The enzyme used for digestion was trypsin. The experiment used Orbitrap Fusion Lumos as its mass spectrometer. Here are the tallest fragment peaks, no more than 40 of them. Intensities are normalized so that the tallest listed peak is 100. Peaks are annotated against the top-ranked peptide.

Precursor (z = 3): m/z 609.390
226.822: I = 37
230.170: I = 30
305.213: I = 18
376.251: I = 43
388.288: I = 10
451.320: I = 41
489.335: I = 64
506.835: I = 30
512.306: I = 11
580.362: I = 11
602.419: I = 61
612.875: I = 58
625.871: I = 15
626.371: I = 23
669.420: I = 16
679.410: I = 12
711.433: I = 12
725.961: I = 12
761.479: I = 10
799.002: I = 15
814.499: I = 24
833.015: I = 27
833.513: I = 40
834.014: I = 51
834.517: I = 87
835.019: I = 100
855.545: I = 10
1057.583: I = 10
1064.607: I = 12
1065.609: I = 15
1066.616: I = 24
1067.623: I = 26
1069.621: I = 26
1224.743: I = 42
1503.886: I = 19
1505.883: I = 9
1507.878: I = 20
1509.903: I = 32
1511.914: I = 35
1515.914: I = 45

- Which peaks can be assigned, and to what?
  - whole tag, 305.213
- b1, 376.251
- y1, 451.320
- b2, 489.335
- y3(2+), 506.835
- y2, 580.362
- b3, 602.419
- y5(2+), 612.875
- y6(2+), 669.420
- y7(2+), 725.961
- b5, 814.499
- y5, 1224.743

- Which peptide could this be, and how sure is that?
  (tmtpro)-ALLPDK(tmtpro)EK(tmtpro)
Conf.: 99%